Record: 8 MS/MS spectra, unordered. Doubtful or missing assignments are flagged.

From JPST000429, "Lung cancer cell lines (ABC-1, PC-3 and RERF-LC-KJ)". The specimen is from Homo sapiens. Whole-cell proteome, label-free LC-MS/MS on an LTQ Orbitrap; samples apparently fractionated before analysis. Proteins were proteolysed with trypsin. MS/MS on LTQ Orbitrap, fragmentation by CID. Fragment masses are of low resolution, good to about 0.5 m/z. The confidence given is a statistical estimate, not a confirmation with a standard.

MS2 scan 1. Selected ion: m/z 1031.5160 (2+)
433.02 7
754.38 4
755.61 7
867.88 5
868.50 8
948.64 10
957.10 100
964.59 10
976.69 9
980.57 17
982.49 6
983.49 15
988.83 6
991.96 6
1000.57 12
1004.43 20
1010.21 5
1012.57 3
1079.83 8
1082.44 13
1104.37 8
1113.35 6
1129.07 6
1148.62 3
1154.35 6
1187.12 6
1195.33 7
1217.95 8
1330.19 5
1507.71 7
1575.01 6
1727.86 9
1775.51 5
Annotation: 868.50 y7, 983.49 y8 +D, 1082.44 y9 +V, 1507.71 y13, 754.38 b8, 980.57 b10 +LL, 1079.83 b11 +V, 1727.86 b16
Candidate: ASEPGLAQLLVDQIYENAM (confidence 90%)
Mods: none
Theoretical neutral mass: 2061.0089 Da
Matched intensity: 23%
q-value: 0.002
Protein: Heat shock protein 75 kDa, mitochondrial (TRAP1, Q12931)

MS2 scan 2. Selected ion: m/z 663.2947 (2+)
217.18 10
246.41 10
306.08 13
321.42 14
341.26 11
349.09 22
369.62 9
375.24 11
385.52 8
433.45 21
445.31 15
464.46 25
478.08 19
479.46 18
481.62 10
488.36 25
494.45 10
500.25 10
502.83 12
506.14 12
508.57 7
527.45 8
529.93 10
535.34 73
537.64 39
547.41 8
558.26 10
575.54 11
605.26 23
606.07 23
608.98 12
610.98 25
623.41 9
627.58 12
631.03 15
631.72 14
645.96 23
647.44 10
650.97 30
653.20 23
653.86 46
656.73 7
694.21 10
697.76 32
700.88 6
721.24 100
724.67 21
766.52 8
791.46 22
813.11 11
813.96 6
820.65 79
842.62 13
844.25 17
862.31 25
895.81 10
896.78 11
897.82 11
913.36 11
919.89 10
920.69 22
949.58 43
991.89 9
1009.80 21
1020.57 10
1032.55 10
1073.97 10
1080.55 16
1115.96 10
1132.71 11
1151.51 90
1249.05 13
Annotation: no ion series assigned
Candidate: no confident match

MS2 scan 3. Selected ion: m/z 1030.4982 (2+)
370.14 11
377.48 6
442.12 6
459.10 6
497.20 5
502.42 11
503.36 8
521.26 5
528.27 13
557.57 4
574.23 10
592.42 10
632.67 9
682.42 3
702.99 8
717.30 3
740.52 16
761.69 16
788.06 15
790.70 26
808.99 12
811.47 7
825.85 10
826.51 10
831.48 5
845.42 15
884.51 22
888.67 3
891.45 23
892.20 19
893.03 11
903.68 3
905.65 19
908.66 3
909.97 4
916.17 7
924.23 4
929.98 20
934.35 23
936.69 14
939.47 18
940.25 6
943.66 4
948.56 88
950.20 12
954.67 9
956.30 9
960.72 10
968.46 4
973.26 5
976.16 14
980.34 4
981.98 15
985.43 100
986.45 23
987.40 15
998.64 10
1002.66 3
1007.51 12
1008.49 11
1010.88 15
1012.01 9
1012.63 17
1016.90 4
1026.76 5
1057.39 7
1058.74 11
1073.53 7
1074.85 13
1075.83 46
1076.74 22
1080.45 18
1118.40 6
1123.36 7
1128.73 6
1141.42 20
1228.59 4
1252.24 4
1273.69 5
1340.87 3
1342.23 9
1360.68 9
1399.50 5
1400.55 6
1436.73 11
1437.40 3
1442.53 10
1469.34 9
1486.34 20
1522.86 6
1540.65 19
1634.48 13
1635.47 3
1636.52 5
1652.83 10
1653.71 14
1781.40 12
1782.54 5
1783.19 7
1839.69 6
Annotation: 521.26 y4, 592.42 y5 +A, 985.43 y9, 1141.42 y10 +R, 1399.50 y12 +EE, 574.23 b5, 1652.83 b15, 968.46 y9-NH3, 1540.65 y14-NH3, 1057.39 b9-H2O, 891.45 a8 or b16++, 986.45 y9 iso1
Candidate: EIEMASEERPPAQALEIM[Oxidation] (confidence 99%)
Mods: oxidation on M18
Theoretical neutral mass: 2058.9602 Da
Matched intensity: 20%
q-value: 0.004
Protein: Microtubule-associated protein 4 (MAP4, P27816)

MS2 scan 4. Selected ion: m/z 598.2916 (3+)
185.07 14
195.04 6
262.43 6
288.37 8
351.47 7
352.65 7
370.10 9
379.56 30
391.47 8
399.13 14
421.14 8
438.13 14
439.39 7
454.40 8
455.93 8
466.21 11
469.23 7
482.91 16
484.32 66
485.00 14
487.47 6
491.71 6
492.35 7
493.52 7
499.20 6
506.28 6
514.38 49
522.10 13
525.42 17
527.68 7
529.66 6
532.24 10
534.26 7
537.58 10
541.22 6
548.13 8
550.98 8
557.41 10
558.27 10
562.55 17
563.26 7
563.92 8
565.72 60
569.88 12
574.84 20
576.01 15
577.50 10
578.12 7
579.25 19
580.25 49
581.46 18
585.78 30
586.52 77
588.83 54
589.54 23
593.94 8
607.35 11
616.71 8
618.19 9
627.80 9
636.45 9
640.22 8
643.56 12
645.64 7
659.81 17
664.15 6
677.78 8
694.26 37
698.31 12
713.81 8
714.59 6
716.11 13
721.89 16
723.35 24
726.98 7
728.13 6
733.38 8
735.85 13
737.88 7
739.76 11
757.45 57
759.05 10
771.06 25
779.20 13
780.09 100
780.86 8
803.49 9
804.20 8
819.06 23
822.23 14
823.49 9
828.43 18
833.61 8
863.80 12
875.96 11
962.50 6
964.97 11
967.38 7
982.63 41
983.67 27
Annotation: no ion series assigned
Candidate: unknown

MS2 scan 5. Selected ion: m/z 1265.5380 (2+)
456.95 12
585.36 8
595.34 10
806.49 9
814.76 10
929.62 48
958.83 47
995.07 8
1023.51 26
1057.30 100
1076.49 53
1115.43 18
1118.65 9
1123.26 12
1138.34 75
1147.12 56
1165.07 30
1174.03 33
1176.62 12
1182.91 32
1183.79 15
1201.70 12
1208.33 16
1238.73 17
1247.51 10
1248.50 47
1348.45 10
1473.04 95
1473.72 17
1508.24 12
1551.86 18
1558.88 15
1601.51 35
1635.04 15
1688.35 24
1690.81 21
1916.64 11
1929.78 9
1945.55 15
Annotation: 1473.72 y12, 1601.51 y13 +Q, 1945.55 y16 +TQD, 456.95 b4, 585.36 b5 +Q, 1057.30 b9, 1688.35 b14, 1916.64 b16 +EV
Candidate: PEETQTQDQPM[Oxidation]EEEEVETFAF (confidence 90%)
Mods: oxidation on M11
Theoretical neutral mass: 2529.0377 Da
Matched intensity: 22%
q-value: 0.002

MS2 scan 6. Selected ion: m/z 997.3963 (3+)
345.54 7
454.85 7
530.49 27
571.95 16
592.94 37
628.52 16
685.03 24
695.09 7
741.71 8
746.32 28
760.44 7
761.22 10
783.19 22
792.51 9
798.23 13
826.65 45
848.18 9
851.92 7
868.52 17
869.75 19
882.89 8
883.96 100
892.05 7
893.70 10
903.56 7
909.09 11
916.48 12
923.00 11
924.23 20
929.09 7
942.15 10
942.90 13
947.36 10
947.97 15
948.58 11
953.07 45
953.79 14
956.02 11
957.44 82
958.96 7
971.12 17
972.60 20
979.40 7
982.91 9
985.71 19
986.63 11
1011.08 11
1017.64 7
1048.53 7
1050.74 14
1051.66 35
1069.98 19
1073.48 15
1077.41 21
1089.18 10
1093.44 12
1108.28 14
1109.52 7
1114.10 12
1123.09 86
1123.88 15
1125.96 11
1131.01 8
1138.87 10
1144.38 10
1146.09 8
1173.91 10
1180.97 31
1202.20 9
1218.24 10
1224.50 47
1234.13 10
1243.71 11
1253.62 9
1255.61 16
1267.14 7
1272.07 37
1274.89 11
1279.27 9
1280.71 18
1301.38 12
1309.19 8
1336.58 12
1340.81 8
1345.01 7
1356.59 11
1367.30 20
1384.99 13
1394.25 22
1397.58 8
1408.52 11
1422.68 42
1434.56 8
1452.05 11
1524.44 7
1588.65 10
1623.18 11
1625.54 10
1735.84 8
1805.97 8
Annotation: 792.51 y6, 1255.61 y10, 746.32 b7, 1077.41 b10 +PFS, 1224.50 b11 +F, 1735.84 b16, 868.52 b16++
Candidate: SEPDDSDPFSFDGPEIMGC[+71.0371]TGC[+71.0371]QIDW (confidence 50%)

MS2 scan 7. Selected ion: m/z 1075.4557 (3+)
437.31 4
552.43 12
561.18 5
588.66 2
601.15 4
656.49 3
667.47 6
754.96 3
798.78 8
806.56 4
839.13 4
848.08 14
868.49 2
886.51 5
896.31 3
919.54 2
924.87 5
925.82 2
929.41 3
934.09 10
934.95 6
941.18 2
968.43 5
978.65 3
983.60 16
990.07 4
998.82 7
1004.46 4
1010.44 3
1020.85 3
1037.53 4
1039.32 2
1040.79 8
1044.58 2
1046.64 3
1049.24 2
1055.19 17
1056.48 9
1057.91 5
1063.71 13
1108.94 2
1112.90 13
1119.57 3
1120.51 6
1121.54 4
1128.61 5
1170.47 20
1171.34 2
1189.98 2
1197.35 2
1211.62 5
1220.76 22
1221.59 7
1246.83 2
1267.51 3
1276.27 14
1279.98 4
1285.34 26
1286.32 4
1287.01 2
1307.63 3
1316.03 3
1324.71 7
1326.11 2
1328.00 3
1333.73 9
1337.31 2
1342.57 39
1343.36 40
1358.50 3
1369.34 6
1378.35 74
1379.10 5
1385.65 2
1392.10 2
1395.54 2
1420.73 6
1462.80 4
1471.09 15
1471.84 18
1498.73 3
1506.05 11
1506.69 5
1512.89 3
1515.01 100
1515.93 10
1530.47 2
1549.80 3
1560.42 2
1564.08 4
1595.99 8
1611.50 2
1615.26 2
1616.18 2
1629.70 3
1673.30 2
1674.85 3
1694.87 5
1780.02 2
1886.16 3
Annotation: 437.31 y3 +VYR, 552.43 y4 +D, 667.47 y5 +D, 983.60 y8 +SND, 1120.51 y9 +H, 1595.99 y13, 798.78 y13++, 1694.87 y14 +V, 848.08 y14++, 934.09 y16++ +GD, 1055.19 y18++ +LE, 1170.47 y20++ +DD, 1220.76 y21++ +T, 1285.34 y22++ +E, 1342.57 y23++ +D, 1378.35 y24++ +A, 1471.09 y25++ +W, 1515.01 y26++ +S, 656.49 b6, 886.51 b8 +ET, 1629.70 b15, 1337.31 b24++, 1276.27 y22-H2O++, 1333.73 y23-H2O++, 1506.05 y26-H2O++, 868.49 b8-H2O, 1112.90 y19++ or b20-H2O++
Candidate: PVSWADETDDLEGDVSTTWHSNDDDVYR (confidence 90%)
Mods: none
Theoretical neutral mass: 3223.3490 Da
Matched intensity: 59%

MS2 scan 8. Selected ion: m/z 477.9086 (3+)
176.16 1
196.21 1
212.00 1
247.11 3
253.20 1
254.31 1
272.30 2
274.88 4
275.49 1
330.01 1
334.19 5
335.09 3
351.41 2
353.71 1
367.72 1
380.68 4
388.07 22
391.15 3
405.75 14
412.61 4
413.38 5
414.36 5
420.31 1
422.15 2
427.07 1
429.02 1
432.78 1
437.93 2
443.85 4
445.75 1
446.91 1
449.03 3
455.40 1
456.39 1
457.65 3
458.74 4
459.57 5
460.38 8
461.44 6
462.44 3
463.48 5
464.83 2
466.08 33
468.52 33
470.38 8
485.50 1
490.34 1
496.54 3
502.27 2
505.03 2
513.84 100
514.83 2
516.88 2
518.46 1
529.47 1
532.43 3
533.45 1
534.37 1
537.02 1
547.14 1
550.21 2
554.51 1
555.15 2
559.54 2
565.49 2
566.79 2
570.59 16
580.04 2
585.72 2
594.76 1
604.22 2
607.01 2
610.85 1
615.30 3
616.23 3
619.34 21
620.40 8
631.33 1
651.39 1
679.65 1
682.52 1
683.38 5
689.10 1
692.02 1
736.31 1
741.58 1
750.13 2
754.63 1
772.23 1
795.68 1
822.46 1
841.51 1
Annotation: no ion series assigned
Candidate: no peptide assigned